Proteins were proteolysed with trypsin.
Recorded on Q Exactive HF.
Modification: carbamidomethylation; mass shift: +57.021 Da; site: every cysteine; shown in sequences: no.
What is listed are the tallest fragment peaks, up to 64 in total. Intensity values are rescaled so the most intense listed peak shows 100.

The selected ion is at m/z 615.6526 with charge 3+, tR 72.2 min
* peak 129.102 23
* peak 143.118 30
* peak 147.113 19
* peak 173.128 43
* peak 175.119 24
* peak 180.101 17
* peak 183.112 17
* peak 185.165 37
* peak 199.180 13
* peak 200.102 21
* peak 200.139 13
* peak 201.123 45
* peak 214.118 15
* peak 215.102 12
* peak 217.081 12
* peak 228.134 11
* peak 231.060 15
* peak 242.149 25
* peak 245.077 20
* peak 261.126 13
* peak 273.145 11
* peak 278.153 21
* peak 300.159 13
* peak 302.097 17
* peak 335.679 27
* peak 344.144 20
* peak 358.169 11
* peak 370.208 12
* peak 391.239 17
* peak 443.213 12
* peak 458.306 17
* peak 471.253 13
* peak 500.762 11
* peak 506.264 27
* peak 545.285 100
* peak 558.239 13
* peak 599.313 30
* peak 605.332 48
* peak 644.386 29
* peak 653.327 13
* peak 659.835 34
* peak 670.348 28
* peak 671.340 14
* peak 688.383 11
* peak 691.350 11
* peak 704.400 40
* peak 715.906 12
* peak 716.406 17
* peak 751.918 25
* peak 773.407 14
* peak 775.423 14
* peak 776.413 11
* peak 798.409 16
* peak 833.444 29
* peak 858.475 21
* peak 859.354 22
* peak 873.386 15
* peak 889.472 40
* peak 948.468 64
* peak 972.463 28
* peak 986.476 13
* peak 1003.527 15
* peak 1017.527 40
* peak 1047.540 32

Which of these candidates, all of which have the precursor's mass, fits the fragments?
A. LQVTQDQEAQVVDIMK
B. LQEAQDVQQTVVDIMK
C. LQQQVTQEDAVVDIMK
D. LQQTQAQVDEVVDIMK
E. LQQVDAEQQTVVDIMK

D: LQQTQAQVDEVVDIMK. Matching the b and y ions to the spectrum gives 7 for A, 7 for B, 9 for C, 15 for D and 8 for E.

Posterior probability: 0.99
Fragment ions: 948.468 -> y(8), 605.332 -> y(5), 704.400 -> y(6), 1047.540 -> y(9), 599.313 -> b(5), 833.444 -> y(7), 670.348 -> b(6), 506.264 -> y(4), 242.149 -> b(2), 129.102 -> y(1)-H2O, 278.153 -> y(2), 344.144 -> int(VDE), 147.113 -> y(1), 391.239 -> y(3), 798.409 -> b(7), 261.126 -> y(2)-NH3, 471.253 -> b(4), 653.327 -> b(6)-NH3, 443.213 -> int(VDEV), 370.208 -> b(3), 358.169 -> int(QQT)